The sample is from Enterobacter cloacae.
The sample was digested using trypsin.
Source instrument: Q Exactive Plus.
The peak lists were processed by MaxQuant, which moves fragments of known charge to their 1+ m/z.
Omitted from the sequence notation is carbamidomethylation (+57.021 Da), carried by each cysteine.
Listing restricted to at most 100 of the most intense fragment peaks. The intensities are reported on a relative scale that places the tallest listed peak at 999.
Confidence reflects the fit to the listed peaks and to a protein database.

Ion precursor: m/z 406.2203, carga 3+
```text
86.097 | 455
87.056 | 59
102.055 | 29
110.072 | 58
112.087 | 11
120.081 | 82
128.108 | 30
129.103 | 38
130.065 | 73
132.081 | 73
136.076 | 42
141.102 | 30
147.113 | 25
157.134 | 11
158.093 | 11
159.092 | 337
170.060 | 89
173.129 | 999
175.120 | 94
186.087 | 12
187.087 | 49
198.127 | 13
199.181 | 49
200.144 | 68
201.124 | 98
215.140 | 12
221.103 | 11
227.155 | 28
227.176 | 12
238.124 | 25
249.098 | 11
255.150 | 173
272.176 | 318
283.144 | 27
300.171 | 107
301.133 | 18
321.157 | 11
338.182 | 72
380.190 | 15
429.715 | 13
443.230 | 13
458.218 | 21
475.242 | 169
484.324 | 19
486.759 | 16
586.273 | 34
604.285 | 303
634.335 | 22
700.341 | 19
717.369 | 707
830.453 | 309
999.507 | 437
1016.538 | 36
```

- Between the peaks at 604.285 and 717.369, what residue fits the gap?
  A gap of 113.084 fits leucine or isoleucine (L/I), residue mass 113.084.

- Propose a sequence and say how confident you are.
    SLWLLEHYR | 0.99

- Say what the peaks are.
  {"imm. L/I": 86.097, "imm. E": 102.055, "imm. H": 110.072, "imm. R-NH3": 112.087, "imm. Y": 136.076, "y1-NH3": 158.093, "imm. W": 159.092, "a2": 173.129, "y1": 175.120, "internal-LL-CO": 199.181, "b2": 201.124, "internal-LL": 227.176, "y3++": 238.124, "internal-LW-CO": 272.176, "internal-LW": 300.171, "y2-NH3": 321.157, "y2": 338.182, "y3-NH3": 458.218, "y3": 475.242, "y4-H2O": 586.273, "y4": 604.285, "y5-NH3": 700.341, "y5": 717.369, "y6": 830.453, "y7-NH3": 999.507, "y7": 1016.538}

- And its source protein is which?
  Virulence effector SrfC (HWQ14_15820, A0A7H8UGJ2), residues 344 to 352.

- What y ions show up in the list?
  y1, y2, y3, y4, y5, y6 and y7.

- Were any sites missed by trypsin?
  None.